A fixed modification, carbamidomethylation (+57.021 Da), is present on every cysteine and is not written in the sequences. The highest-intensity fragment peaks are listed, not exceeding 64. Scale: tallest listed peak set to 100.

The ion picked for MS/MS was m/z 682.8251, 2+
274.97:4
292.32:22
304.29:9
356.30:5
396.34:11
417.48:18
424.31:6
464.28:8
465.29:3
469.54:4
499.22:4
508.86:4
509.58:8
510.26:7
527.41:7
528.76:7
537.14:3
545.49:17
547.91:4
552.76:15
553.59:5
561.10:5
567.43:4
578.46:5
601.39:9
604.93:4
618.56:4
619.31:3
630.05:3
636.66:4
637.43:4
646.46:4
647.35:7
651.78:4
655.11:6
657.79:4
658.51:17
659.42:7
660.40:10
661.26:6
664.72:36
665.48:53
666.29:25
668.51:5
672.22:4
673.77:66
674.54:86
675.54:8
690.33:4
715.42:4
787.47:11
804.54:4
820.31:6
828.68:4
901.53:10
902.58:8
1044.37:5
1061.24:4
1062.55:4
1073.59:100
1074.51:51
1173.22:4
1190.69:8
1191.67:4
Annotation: 304.29 y2 +ER, 417.48 y3 +L, 545.49 y4 +Q, 658.51 y5 +L, 787.47 y6 +E, 901.53 y7 +N, 508.86 y8++ +D, 1073.59 y9 +G, 601.39 y10++ +Q, 292.32 b2 +YQ, 464.28 b4 +GD, 578.46 b5 +N, 1190.69 b10, 527.41 y4-H2O, 690.33 b6-NH3, 673.77 parent-H2O++, 465.29 b4 iso1, 659.42 y5 iso1, 1074.51 y9 iso1, 1191.67 b10 iso1
Sequence: YQGDNELQLER (high, 99%)
PTMs: none; Molecular formula: C57H89N17O22; Calculated mass: 1363.6368 Da; Error: -0.8 ppm; Share of listed intensity explained: 48%; Bonds covered: 10 of 10; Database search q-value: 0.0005; Observed mass: 1363.636 Da

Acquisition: Conditions of this sample: organism: Glycine max (soybean). The peptides result from digestion with trypsin. The measurements were made on LTQ Orbitrap. Expect fragment mass errors of up to 0.5 m/z.